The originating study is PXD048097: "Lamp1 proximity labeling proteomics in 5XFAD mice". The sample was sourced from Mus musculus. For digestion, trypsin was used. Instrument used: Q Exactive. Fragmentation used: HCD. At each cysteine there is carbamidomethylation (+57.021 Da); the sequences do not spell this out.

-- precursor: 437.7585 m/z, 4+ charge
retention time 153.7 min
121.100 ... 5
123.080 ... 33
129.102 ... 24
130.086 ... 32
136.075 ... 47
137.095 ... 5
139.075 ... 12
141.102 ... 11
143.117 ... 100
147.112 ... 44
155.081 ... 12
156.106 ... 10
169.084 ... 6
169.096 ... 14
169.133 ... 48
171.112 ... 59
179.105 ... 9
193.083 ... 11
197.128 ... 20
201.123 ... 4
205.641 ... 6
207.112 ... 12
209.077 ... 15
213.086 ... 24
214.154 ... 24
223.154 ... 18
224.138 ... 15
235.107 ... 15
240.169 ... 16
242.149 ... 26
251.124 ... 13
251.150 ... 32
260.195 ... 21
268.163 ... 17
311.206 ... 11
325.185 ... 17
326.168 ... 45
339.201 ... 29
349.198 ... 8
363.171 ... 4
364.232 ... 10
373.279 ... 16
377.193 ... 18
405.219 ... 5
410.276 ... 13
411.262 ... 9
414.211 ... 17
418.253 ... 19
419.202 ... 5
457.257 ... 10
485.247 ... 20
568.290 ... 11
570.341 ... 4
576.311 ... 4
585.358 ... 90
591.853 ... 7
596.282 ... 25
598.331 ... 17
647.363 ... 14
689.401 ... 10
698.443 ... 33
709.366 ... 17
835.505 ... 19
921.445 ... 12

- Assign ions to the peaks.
  * 147.112 = y1
* 260.195 = y2
* 373.279 = y3
* 585.358 = y5
* 698.443 = y6
* 835.505 = y7
* 418.253 = y7++
* 171.112 = b2
* 242.149 = b3
* 339.201 = b4
* 129.102 = y1-H2O
* 130.086 = y1-NH3
* 647.363 = y11-NH3++
* 224.138 = b3-H2O
* 143.117 = a2
* 214.154 = a3
* 311.206 = a4
* 141.102 = internal AP-CO
* 169.096 = internal AP
* 169.133 = internal PV-CO
* 197.128 = internal PV
* 207.112 = internal AY-CO
* 213.086 = internal PD
* 223.154 = internal LH-CO
* 235.107 = internal AY
* 251.150 = internal LH
* 268.163 = internal APV
* 325.185 = internal PVQ
* 326.168 = internal IPD
* 364.232 = internal LHI
* 414.211 = internal YLH
* 485.247 = internal AYLH
* 136.075 = imm. Y

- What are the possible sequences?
  GLAPVQAYLHIPDIIK
ID confidence: 0.99